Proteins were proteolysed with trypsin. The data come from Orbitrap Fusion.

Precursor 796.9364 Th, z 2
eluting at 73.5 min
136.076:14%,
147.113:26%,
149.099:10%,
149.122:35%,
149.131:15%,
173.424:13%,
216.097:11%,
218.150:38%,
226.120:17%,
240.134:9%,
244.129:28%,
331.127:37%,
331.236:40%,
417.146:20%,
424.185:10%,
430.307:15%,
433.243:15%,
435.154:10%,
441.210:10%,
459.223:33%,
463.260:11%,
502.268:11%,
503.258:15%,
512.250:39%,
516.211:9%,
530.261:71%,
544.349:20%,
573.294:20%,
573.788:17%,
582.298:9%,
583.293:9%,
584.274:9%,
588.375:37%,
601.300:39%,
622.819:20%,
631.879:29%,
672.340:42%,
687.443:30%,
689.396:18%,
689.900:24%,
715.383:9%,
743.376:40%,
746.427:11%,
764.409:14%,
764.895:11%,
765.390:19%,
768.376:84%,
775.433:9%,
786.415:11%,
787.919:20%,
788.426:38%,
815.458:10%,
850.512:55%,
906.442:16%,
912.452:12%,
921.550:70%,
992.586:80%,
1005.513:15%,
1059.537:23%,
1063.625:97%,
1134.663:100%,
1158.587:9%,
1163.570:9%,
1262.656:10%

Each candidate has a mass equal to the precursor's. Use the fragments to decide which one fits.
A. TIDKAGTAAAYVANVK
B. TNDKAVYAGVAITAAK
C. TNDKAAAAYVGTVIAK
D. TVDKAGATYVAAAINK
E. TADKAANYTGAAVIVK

It's C: TNDKAAAAYVGTVIAK. b and y ions matched to peaks: 1 for A, 10 for B, 26 for C, 1 for D and 3 for E.

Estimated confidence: confident, 99%
Matched peaks: {"y1": 147.113, "y2": 218.150, "y3": 331.236, "y4": 430.307, "y6": 588.375, "y7": 687.443, "y8": 850.512, "y9": 921.550, "y10": 992.586, "y11": 1063.625, "y12": 1134.663, "y13++": 631.879, "y14++": 689.396, "y15++": 746.427, "b2": 216.097, "b3": 331.127, "b4": 459.223, "b5": 530.261, "b6": 601.300, "b7": 672.340, "b8": 743.376, "b9": 906.442, "b10": 1005.513, "b10++": 503.258, "b12": 1163.570, "b12++": 582.298, "b13": 1262.656, "b4-H2O": 441.210, "b5-H2O": 512.250, "b6-H2O": 583.293, "b6-NH3": 584.274, "b12-H2O++": 573.294, "b12-NH3++": 573.788, "b13-H2O++": 622.819, "b15-NH3++": 715.383, "a5": 502.268, "precursor-NH3++": 788.426, "int. DK": 244.129, "immonium Y": 136.076, "y14++ isotope": 689.900}